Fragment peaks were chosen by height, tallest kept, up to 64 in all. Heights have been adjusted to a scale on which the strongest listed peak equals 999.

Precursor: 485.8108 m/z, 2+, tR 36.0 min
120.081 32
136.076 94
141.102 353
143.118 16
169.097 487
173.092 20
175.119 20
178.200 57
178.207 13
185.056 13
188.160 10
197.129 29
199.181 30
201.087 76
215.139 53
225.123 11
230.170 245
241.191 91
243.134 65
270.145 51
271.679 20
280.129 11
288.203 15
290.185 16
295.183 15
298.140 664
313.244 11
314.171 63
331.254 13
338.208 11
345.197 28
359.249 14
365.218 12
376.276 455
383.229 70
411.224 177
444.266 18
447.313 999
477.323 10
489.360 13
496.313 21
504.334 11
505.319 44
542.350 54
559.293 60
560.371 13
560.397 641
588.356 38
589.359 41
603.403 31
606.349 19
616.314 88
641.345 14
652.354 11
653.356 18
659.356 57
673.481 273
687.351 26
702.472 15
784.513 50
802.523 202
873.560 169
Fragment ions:
  141.10 a2
  169.10 b2
  215.14 EL-CO internal
  225.12 EL-H2O internal
  230.17 intact tag
  243.13 EL internal
  270.15 a3
  280.13 b3-H2O
  298.14 b3
  359.25 y1-NH3
  376.28 y1
  383.23 a4
  411.22 b4
  447.31 y2
  560.40 y3
  673.48 y4
  784.51 y5-H2O
  802.52 y5
Leading candidate: APELLAK[+229.1629] (95%)
Modified residues: a TMT 6/10/11-plex tag on K7; Molecular formula: C42[13C]4H80N9[15N]O12; Calculated monoisotopic mass: 969.6062 Da; Precursor mass error: +0.9 ppm; Intensity explained: 77%; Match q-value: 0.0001; Measured neutral mass: 969.607 Da

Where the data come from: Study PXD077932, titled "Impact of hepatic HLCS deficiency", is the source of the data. This sample is of Mus musculus origin. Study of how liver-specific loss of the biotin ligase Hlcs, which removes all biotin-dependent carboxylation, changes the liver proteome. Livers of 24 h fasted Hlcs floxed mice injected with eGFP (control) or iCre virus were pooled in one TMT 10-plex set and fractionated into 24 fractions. Conditions of this sample: run type: fraction series; material: liver; genotype: Hlcs floxed; time: 24 h fasted; tmt mix: eGFP-injected control and iCre-injected Hlcs liver knockout; fraction: 16. Digest: trypsin. For these measurements the instrument was Orbitrap Fusion Lumos and fragmentation was done by HCD.